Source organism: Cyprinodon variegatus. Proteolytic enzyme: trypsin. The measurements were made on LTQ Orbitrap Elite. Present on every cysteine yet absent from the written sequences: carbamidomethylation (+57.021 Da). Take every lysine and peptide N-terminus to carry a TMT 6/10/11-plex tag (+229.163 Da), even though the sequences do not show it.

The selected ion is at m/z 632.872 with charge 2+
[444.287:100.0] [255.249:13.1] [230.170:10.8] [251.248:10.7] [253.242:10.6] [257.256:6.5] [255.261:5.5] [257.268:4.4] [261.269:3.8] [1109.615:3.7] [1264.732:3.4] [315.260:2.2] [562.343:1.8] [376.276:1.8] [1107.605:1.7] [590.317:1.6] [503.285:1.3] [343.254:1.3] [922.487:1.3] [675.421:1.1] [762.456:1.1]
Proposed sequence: ICSLGEK
Posterior probability: 0.85
Mods: only the fixed ones; Molecular formula: C49[13C]8H99N11[15N]2O16S; Calculated monoisotopic mass: 1263.7263 Da; Share of listed intensity explained: 15%; Cleavages seen: 5 of 6; Measured neutral mass: 1263.729 Da; Peptide ends: one end was not made by the enzyme; Stretches of unproven order: G5-E6
Assigned peaks: 230.170: whole tag; 1264.732: parent; 315.260: a1; 562.343: y3; 376.276: y1; 590.317: b3; 503.285: b2; 343.254: b1; 922.487: y6; 675.421: y4; 762.456: y5